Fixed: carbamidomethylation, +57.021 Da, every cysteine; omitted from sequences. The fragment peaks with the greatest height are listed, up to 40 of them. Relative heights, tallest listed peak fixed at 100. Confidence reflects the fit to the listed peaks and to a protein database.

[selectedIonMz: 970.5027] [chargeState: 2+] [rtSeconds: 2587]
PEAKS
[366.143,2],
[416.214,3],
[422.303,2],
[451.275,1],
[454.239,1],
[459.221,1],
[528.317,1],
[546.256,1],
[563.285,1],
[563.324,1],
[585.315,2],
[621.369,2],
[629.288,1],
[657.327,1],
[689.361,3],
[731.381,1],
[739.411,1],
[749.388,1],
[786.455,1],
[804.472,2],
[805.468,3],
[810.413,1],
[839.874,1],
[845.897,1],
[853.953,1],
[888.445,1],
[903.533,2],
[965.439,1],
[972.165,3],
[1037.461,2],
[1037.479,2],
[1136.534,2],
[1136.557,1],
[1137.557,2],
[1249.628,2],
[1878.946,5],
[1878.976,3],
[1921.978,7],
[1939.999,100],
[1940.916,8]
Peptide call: NSYVVKIVSDSGETVNTK (prob. 60%)
Precursor neutral mass: 1938.991 Da
Fragment assignments:
- 1939.999: precursor
- 689.361: y13^2+
- 903.533: b8
- 804.472: b7
- 1037.479: y10
- 1136.534: y11
- 1249.628: b12
- 786.455: b7-H2O
- 563.285: b5
- 888.445: b17-H2O^2+
- 546.256: b5-NH3

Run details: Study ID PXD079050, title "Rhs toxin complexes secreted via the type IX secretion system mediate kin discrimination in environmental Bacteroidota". Source organism: Chryseobacterium nematophagum. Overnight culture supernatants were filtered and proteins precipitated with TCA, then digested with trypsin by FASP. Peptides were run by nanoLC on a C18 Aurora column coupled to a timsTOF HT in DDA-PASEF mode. The peptides result from digestion with trypsin. Spectra were acquired on timsTOF HT.